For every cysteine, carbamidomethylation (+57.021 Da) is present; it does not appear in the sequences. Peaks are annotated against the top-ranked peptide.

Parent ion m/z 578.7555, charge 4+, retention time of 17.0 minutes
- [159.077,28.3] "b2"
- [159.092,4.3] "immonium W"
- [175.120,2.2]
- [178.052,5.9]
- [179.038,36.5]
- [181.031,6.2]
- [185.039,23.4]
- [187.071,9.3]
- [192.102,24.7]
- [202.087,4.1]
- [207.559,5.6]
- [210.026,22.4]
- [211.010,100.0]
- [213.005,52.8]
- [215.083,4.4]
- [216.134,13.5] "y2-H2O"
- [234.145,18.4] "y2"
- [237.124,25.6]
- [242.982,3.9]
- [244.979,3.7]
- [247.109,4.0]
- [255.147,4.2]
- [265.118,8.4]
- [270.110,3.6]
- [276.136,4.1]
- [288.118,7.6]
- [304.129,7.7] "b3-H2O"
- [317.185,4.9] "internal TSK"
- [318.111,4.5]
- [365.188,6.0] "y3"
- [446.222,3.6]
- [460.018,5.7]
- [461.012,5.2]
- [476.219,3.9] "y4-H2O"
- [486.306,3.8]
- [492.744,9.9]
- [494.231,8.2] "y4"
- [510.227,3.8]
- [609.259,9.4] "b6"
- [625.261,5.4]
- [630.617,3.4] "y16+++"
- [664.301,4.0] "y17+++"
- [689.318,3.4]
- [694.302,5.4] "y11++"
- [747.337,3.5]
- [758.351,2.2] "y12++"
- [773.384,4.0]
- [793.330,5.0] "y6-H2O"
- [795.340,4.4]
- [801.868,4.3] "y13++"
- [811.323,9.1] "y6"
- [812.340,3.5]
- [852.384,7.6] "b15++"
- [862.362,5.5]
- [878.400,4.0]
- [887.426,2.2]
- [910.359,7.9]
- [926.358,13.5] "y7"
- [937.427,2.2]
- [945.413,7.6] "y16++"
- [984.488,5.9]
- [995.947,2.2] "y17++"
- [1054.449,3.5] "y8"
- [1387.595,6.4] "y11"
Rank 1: GTYTGETSKGEFKDW[Oxidation]DEMSK, likely, 75%; or GTYTGETSKGEFKDWDEM[Oxidation]SK, unlikely, 25%
Observed mass: 2310.993 Da

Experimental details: Digestion of the proteins employed trypsin. Mass spectrometer Q Exactive HF, fragmentation HCD.